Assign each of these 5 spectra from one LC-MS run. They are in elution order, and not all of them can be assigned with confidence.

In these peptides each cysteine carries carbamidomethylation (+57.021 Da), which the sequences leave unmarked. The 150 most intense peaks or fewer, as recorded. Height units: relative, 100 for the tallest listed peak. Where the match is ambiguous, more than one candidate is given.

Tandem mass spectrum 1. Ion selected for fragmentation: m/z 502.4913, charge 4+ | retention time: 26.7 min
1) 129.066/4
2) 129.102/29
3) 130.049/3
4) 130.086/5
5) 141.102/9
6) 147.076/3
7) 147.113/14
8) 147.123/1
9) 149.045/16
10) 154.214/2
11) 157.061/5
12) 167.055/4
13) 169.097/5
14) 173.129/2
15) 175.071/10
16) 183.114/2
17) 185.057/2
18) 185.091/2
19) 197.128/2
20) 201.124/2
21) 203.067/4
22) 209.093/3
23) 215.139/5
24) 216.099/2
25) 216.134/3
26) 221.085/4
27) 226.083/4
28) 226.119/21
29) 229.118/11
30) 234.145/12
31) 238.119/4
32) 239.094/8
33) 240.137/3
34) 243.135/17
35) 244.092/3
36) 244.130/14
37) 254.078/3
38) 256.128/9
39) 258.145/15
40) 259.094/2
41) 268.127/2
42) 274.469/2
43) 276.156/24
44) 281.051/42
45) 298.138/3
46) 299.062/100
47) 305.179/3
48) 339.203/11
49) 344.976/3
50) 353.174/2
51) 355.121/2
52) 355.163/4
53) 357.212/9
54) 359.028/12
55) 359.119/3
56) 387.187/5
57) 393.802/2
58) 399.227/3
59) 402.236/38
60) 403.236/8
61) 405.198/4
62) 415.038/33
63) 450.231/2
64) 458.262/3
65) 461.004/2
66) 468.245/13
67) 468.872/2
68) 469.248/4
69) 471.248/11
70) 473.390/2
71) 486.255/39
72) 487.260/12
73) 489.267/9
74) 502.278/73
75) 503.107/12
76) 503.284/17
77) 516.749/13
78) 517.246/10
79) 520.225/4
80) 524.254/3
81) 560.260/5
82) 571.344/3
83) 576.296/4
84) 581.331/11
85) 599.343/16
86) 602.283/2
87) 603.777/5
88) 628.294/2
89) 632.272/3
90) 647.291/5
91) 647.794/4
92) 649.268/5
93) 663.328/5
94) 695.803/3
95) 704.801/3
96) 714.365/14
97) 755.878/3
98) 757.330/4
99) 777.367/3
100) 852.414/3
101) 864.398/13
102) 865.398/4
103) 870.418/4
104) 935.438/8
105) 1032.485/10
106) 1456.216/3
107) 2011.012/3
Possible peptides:
  DKIELDSSSPASKEN[Deamidated]EEK | high, 99%
Formula: C82H135N21O37
Share of listed intensity explained: 40%
Order not fixed by the main ion series: D1-K2
Labelled peaks:
* 147.113 = y1
* 276.156 = y2
* 405.198 = y3
* 520.225 = y4
* 649.268 = y5
* 777.367 = y6
* 864.398 = y7
* 935.438 = y8
* 1032.485 = y9
* 516.749 = y9++
* 560.260 = y10++
* 603.777 = y11++
* 647.291 = y12++
* 704.801 = y13++
* 244.130 = b2
* 357.212 = b3
* 486.255 = b4
* 599.343 = b5
* 714.365 = b6
* 129.102 = y1-H2O
* 130.086 = y1-NH3
* 258.145 = y2-H2O
* 387.187 = y3-H2O
* 695.803 = y13-H2O++
* 226.119 = b2-H2O
* 339.203 = b3-H2O
* 468.245 = b4-H2O
* 581.331 = b5-H2O
* 870.418 = b8-H2O
* 216.134 = a2
* 458.262 = a4
* 571.344 = a5
* 238.119 = internal SPA-H2O
* 256.128 = internal SPA
* 471.248 = internal IELD
* 628.294 = internal PASKEN[Deamidated]
* 469.248 = b4-H2O isotope
* 487.260 = b4 isotope
* 517.246 = y9++ isotope
* 647.794 = y12++ isotope
* 865.398 = y7 isotope

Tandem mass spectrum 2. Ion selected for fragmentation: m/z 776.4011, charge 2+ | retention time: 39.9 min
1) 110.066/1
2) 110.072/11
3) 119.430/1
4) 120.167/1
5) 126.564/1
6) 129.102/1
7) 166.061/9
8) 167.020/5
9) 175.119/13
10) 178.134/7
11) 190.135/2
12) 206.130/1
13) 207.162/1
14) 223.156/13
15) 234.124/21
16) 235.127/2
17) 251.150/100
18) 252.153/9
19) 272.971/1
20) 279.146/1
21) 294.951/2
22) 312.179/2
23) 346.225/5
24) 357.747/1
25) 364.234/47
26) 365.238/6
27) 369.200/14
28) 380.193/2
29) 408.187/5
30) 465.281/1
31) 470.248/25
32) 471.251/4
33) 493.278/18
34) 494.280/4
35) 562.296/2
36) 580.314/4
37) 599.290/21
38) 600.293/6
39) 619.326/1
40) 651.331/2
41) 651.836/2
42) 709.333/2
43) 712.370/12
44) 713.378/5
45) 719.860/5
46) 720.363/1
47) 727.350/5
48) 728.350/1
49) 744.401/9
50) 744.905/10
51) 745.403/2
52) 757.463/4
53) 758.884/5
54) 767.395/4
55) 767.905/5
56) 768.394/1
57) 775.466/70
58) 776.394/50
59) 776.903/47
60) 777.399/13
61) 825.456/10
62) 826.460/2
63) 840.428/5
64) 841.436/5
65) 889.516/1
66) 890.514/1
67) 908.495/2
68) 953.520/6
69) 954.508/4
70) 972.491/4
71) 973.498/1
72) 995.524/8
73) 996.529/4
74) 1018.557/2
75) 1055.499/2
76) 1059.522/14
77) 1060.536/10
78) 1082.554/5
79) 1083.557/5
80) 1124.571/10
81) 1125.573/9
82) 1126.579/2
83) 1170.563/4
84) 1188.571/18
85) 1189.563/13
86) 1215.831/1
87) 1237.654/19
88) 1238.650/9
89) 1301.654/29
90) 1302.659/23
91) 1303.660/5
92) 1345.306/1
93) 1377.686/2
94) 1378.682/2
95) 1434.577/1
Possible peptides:
  LHLESM[Oxidation]LLETGHR | high, 99%
Formula: C66H110N20O21S
Share of listed intensity explained: 66%
Order not fixed by the main ion series: none
Labelled peaks:
* 175.119 = y1
* 312.179 = y2
* 369.200 = y3
* 470.248 = y4
* 599.290 = y5
* 712.370 = y6
* 825.456 = y7
* 972.491 = y8
* 1059.522 = y9
* 1188.571 = y10
* 1301.654 = y11
* 651.331 = y11++
* 719.860 = y12++
* 251.150 = b2
* 364.234 = b3
* 493.278 = b4
* 580.314 = b5
* 727.350 = b6
* 840.428 = b7
* 953.520 = b8
* 1082.554 = b9
* 1377.686 = b12
* 908.495 = y8-CH4SO
* 995.524 = y9-CH4SO
* 1124.571 = y10-CH4SO
* 1170.563 = y10-H2O
* 1237.654 = y11-CH4SO
* 346.225 = b3-H2O
* 562.296 = b5-H2O
* 709.333 = b6-H2O
* 889.516 = b8-CH4SO
* 1018.557 = b9-CH4SO
* 223.156 = a2
* 465.281 = a4
* 744.401 = parent-CH4SO++
* 767.395 = parent-H2O++
* 380.193 = internal HLE
* 110.072 = H immonium
* 252.153 = b2 isotope
* 365.238 = b3 isotope
* 471.251 = y4 isotope
* 494.280 = b4 isotope
* 600.293 = y5 isotope
* 651.836 = y11++ isotope
* 713.378 = y6 isotope
* 720.363 = y12++ isotope
* 728.350 = b6 isotope
* 744.905 = parent-CH4SO++ isotope
* 745.403 = parent-CH4SO++ 2nd isotope
* 826.460 = y7 isotope
* 890.514 = b8-CH4SO isotope
* 973.498 = y8 isotope
* 996.529 = y9-CH4SO isotope
* 1083.557 = b9 isotope
* 1125.573 = y10-CH4SO isotope
* 1126.579 = y10-CH4SO 2nd isotope
* 1238.650 = y11-CH4SO isotope
* 1302.659 = y11 isotope
* 1303.660 = y11 2nd isotope
* 1378.682 = b12 isotope

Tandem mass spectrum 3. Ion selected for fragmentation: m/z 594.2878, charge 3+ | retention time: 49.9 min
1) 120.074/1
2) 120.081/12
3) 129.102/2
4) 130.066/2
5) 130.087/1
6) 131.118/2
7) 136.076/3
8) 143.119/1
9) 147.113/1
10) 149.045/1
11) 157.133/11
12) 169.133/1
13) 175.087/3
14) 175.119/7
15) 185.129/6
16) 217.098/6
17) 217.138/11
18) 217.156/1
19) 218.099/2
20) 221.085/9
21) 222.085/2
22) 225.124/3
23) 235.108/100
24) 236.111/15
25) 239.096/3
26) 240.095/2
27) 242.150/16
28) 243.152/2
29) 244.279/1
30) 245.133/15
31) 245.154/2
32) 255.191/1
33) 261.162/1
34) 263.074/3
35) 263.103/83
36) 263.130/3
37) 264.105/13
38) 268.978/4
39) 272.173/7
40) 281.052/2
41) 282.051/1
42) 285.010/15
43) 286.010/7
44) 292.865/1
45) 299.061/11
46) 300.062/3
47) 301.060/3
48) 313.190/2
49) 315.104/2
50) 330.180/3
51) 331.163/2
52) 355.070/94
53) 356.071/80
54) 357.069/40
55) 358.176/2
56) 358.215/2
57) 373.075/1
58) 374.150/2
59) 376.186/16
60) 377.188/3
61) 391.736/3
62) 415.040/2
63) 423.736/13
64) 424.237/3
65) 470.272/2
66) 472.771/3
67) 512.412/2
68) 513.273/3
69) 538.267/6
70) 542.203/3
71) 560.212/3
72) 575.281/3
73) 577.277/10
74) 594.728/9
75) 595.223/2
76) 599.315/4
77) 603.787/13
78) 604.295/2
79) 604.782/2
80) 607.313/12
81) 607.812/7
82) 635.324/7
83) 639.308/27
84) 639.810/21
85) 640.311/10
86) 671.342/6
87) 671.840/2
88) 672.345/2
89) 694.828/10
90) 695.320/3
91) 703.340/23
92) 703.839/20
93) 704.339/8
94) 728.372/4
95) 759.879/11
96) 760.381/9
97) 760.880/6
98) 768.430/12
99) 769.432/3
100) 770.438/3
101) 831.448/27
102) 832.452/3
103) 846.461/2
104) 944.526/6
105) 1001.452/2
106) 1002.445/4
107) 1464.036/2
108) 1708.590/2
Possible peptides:
  DFLQAMNDIRPSAM[Oxidation]R | high, 99%
Formula: C74H121N23O24S2
Share of listed intensity explained: 50%
Order not fixed by the main ion series: D1-F2, N7-D8, I9-R10, P11-S12, A13-M14
Labelled peaks:
* 175.119 = y1
* 577.277 = y5
* 846.461 = y7
* 423.736 = y7++
* 538.267 = y9++
* 603.787 = y10++
* 639.308 = y11++
* 703.340 = y12++
* 759.879 = y13++
* 263.103 = b2
* 376.186 = b3
* 575.281 = b5
* 694.828 = b12++
* 391.736 = y7-CH4SO++
* 607.313 = y11-CH4SO++
* 671.342 = y12-CH4SO++
* 358.176 = b3-H2O
* 235.108 = a2
* 242.150 = internal LQ
* 261.162 = internal FL
* 120.081 = F immonium
* 236.111 = a2 isotope
* 243.152 = internal LQ isotope
* 264.105 = b2 isotope
* 377.188 = b3 isotope
* 424.237 = y7++ isotope
* 604.295 = y10++ isotope
* 607.812 = y11-CH4SO++ isotope
* 639.810 = y11++ isotope
* 640.311 = y11++ 2nd isotope
* 671.840 = y12-CH4SO++ isotope
* 672.345 = y12-CH4SO++ 2nd isotope
* 703.839 = y12++ isotope
* 704.339 = y12++ 2nd isotope
* 760.381 = y13++ isotope
* 760.880 = y13++ 2nd isotope

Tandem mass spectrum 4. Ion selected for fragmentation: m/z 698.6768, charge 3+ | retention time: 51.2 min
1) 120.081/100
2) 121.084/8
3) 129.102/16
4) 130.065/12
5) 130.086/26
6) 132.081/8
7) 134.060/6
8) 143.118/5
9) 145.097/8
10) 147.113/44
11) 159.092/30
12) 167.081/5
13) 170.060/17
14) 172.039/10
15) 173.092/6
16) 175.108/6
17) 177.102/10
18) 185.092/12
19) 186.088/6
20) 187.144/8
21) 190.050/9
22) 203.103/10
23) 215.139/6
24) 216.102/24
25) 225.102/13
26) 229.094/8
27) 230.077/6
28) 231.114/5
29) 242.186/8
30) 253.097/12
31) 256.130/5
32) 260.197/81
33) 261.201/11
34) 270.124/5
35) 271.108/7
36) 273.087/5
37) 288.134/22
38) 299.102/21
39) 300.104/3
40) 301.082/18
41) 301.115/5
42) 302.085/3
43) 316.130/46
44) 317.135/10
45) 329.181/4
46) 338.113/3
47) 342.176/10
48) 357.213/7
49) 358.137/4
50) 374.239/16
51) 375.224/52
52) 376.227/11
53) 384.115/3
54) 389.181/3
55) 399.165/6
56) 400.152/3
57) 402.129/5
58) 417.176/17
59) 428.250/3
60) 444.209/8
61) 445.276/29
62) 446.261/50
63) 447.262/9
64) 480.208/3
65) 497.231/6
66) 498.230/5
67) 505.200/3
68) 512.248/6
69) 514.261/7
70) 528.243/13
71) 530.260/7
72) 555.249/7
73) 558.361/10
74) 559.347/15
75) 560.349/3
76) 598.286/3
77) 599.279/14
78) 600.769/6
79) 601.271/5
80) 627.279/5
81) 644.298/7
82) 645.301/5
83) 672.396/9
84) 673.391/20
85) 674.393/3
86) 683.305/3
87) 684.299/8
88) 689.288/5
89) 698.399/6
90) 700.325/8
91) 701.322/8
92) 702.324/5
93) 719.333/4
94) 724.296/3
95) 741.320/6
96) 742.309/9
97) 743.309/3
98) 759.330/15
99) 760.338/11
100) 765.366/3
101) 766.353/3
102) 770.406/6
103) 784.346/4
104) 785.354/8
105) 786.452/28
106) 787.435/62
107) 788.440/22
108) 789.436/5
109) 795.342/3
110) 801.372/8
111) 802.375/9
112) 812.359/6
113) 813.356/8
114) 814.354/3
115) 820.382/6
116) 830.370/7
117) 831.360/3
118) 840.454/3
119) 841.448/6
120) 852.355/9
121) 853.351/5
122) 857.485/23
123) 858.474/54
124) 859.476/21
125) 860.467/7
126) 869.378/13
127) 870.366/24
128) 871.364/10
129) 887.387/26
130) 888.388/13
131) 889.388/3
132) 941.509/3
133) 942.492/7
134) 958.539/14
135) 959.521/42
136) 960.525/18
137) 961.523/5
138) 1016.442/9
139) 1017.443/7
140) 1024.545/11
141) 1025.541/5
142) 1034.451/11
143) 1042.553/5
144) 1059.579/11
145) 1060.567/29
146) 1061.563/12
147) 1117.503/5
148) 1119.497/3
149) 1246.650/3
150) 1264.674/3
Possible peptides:
  WETLNDAGFTTANNIAN[Deamidated]LK | medium, 80%
  WETLNDAGFTTANN[Deamidated]IANLK | very low, 15%
Labelled peaks for the first candidate:
* 147.113 = y1
* 260.197 = y2
* 375.224 = y3
* 446.261 = y4
* 559.347 = y5
* 673.391 = y6
* 787.435 = y7
* 858.474 = y8
* 959.521 = y9
* 1060.567 = y10
* 1264.674 = y12
* 316.130 = b2
* 417.176 = b3
* 530.260 = b4
* 644.298 = b5
* 759.330 = b6
* 830.370 = b7
* 887.387 = b8
* 1034.451 = b9
* 129.102 = y1-H2O
* 130.086 = y1-NH3
* 242.186 = y2-H2O
* 357.213 = y3-H2O
* 428.250 = y4-H2O
* 770.406 = y7-NH3
* 841.448 = y8-NH3
* 941.509 = y9-H2O
* 942.492 = y9-NH3
* 1042.553 = y10-H2O
* 1246.650 = y12-H2O
* 399.165 = b3-H2O
* 512.248 = b4-H2O
* 627.279 = b5-NH3
* 741.320 = b6-H2O
* 742.309 = b6-NH3
* 812.359 = b7-H2O
* 813.356 = b7-NH3
* 869.378 = b8-H2O
* 870.366 = b8-NH3
* 1016.442 = b9-H2O
* 1117.503 = b10-H2O
* 288.134 = a2
* 389.181 = a3
* 802.375 = a7
* 145.097 = internal TA-CO
* 173.092 = internal TA
* 175.108 = internal TT-CO
* 185.092 = internal TT-H2O
* 186.088 = internal AN
* 187.144 = internal TL-CO
* 203.103 = internal TT
* 215.139 = internal TL
* 229.094 = internal NN
* 230.077 = internal ND
* 301.115 = internal NDA
* 329.181 = internal TLN
* 342.176 = internal NNI
* 358.137 = internal NDAG
* 444.209 = internal TLND
* 120.081 = F immonium
* 159.092 = W immonium
* 121.084 = F immonium isotope
* 261.201 = y2 isotope
* 317.135 = b2 isotope
* 376.227 = y3 isotope
* 447.262 = y4 isotope
* 560.349 = y5 isotope
* 645.301 = b5 isotope
* 674.393 = y6 isotope
* 743.309 = b6-NH3 isotope
* 760.338 = b6 isotope
* 788.440 = y7 isotope
* 789.436 = y7 2nd isotope
* 814.354 = b7-NH3 isotope
* 859.476 = y8 isotope
* 871.364 = b8-NH3 isotope
* 888.388 = b8 isotope
* 889.388 = b8 2nd isotope
* 960.525 = y9 isotope
* 961.523 = y9 2nd isotope
* 1017.443 = b9-H2O isotope
* 1061.563 = y10 isotope

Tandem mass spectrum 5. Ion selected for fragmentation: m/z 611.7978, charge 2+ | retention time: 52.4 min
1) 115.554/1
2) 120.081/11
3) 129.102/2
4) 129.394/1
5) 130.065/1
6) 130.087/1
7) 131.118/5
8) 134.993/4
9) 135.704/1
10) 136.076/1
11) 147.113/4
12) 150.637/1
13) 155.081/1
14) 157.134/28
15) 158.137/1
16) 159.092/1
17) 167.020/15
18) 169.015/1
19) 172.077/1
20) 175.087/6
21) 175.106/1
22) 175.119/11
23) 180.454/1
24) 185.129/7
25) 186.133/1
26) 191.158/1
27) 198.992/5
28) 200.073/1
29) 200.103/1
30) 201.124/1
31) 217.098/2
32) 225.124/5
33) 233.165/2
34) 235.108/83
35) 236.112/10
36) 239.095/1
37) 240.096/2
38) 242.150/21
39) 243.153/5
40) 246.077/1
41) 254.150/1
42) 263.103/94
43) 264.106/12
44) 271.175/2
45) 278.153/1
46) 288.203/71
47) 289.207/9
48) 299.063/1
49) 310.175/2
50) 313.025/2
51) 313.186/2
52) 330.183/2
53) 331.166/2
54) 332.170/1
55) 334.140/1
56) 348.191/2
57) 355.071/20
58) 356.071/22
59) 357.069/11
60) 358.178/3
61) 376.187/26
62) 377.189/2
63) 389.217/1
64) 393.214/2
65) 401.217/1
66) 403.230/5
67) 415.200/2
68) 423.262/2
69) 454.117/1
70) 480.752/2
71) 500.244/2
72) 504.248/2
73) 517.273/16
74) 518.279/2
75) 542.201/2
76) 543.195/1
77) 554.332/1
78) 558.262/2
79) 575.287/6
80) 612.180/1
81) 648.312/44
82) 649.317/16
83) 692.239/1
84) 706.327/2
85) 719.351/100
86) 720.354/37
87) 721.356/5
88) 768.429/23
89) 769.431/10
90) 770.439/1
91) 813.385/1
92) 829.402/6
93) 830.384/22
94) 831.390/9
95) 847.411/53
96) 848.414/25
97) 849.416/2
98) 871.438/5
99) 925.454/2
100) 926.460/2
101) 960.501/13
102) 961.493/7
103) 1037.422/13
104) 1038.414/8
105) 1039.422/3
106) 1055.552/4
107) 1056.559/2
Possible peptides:
  DFLQAMNDIR | high, 99%
Formula: C52H83N15O17S
Share of listed intensity explained: 73%
Order not fixed by the main ion series: D1-F2
Labelled peaks:
* 175.119 = y1
* 288.203 = y2
* 403.230 = y3
* 517.273 = y4
* 648.312 = y5
* 719.351 = y6
* 847.411 = y7
* 960.501 = y8
* 480.752 = y8++
* 263.103 = b2
* 376.187 = b3
* 504.248 = b4
* 575.287 = b5
* 706.327 = b6
* 271.175 = y2-NH3
* 500.244 = y4-NH3
* 829.402 = y7-H2O
* 830.384 = y7-NH3
* 415.200 = y7-H2O++
* 358.178 = b3-H2O
* 558.262 = b5-NH3
* 235.108 = a2
* 348.191 = a3
* 200.103 = internal QA
* 242.150 = internal LQ
* 313.186 = internal LQA
* 389.217 = internal FLQ
* 120.081 = F immonium
* 236.112 = a2 isotope
* 243.153 = internal LQ isotope
* 264.106 = b2 isotope
* 289.207 = y2 isotope
* 377.189 = b3 isotope
* 518.279 = y4 isotope
* 649.317 = y5 isotope
* 720.354 = y6 isotope
* 721.356 = y6 2nd isotope
* 831.390 = y7-NH3 isotope
* 848.414 = y7 isotope
* 849.416 = y7 2nd isotope

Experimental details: The material is from Homo sapiens. Cleaved with trypsin. Fragmentation was done with HCD.